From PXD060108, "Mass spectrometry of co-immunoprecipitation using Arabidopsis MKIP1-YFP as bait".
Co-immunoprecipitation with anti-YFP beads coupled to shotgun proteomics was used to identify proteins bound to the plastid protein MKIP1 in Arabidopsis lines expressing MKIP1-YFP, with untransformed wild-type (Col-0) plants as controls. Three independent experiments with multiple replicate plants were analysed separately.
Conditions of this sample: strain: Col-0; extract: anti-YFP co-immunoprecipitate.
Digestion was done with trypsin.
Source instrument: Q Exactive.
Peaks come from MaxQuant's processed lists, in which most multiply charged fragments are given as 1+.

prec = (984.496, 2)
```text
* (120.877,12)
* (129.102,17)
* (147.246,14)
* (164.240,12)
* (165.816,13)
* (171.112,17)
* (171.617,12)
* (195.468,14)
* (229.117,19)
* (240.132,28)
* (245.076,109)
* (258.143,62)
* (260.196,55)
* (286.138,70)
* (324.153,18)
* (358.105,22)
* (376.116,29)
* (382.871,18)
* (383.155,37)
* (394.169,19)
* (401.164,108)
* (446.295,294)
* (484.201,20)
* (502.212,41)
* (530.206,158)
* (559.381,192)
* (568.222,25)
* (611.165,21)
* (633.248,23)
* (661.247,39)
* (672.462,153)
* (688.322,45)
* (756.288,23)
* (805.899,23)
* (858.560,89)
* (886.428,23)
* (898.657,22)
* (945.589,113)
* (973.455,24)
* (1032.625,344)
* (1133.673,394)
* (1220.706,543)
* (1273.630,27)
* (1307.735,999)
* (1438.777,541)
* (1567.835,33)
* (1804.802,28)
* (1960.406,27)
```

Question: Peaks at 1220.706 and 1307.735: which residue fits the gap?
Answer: The gap comes to 87.029. The residue that fits is serine (S), residue mass 87.032.

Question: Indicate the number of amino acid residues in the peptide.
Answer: A total of 19 residues.

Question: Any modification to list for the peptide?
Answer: No, there is none to report.

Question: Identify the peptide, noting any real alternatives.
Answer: DGIDEMSSTSSSVLLSVLK
Estimated confidence: confident

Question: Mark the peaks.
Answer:
| m/z | ion |
|---|---|
| 129.102 | y_1-H2O |
| 171.112 | int GI |
| 229.117 | int ID |
| 245.076 | int DE |
| 258.143 | a_3 |
| 260.196 | y_2 |
| 286.138 | b_3 |
| 358.105 | int DEM-H2O |
| 376.116 | int DEM |
| 383.155 | b_4-H2O |
| 401.164 | b_4 |
| 446.295 | y_4 |
| 502.212 | a_5 |
| 530.206 | b_5 |
| 559.381 | y_5 |
| 633.248 | a_6 |
| 661.247 | b_6 |
| 672.462 | y_6 |
| 858.560 | y_8 |
| 945.589 | y_9 |
| 1032.625 | y_10 |
| 1133.673 | y_11 |
| 1220.706 | y_12 |
| 1307.735 | y_13 |
| 1438.777 | y_14 |

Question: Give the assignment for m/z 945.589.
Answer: What appears at m/z 945.589 is y_9, namely the last 9 residues (SSVLLSVLK), charge 1+.

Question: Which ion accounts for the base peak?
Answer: m/z 1307.735: y_13, the last 13 residues (SSTSSSVLLSVLK), charge 1+.

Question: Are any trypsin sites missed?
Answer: No missed sites.

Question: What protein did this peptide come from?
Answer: Sucrose-phosphate synthase 1 (SPS1, Q94BT0), residues 518 to 536.